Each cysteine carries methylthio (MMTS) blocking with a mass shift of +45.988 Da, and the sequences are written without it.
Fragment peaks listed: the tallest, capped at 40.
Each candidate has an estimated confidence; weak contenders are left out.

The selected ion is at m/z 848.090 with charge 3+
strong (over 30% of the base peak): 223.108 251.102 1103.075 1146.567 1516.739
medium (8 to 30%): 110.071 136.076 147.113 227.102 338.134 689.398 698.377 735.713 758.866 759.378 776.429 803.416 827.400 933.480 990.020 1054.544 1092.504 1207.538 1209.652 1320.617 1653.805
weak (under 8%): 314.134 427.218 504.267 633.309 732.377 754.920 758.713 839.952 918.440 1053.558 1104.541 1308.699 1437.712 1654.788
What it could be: {"SYSPELIVHPVLDSSDAVEEVEK": "confident, 99%"}
Molecular formula: C112H176N26O41
Order taken from the database: S1-Y2, I7-V8, P10-V11, E20-E22
Fragment matches:
ion	m/z
immonium H	110.071
immonium Y	136.076
y1	147.113
a2	223.108
int(PE)	227.102
b2	251.102
int(SPE)	314.134
b3	338.134
int(SPEL)	427.218
y4	504.267
y5	633.309
int(PELIVH)	689.398
y6	732.377
y20 3+	735.713
y14 2+	758.866
y7	803.416
y15 2+	827.400
y8	918.440
y17 2+	933.480
y18 2+	990.020
y19 2+	1054.544
y10	1092.504
y20 2+	1103.075
y11	1207.538
y12	1320.617
y14	1516.739
y15	1653.805

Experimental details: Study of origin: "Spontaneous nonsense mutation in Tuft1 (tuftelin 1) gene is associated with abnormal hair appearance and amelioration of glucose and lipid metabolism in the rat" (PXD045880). The material is from Rattus norvegicus. Recorded for this sample: strain: BXH6 recombinant inbred; material: liver; genotype: wild type. The peptides result from digestion with trypsin. How were the spectra acquired? On Orbitrap Exploris 480, using HCD.